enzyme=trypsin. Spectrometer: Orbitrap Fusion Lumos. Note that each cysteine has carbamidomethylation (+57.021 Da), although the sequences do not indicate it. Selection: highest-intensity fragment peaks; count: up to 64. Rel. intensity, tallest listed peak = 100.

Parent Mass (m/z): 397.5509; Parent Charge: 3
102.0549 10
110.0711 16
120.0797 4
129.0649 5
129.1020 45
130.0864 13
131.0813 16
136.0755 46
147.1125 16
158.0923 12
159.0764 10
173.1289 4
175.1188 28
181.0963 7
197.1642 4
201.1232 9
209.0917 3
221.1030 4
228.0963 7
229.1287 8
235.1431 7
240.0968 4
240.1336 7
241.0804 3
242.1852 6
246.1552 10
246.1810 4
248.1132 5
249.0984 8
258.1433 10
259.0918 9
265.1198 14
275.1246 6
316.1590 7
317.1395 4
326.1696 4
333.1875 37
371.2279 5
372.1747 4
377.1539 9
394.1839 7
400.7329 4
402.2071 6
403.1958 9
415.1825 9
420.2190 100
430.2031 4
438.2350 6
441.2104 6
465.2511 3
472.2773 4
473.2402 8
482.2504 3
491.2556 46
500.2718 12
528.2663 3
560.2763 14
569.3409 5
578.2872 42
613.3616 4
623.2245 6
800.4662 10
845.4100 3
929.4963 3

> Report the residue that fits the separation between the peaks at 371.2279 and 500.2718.
The gap is 129.0439, which matches glutamate (E), residue mass 129.0426.

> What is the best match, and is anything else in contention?
LKEELSASSAR (very strong, 98%)

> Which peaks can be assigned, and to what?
{"102.0549": "imm. E", "131.0813": "internal SA-CO", "158.0923": "y1-NH3", "159.0764": "internal SA", "173.1289": "internal LS-CO", "175.1188": "y1", "201.1232": "internal LS", "229.1287": "y2-NH3", "240.1336": "internal KE-H2O", "241.0804": "internal EE-H2O", "242.1852": "b2", "246.1552": "y2", "258.1433": "internal KE", "259.0918": "internal EE", "316.1590": "y3-NH3", "333.1875": "y3", "371.2279": "b3", "372.1747": "internal EEL", "402.2071": "y4-H2O", "403.1958": "y4-NH3", "420.2190": "y4", "472.2773": "a4", "491.2556": "y5", "500.2718": "b4", "560.2763": "y6-H2O", "578.2872": "y6"}

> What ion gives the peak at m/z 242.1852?
The peak at m/z 242.1852 is b2: the first 2 residues (LK), charge 1+.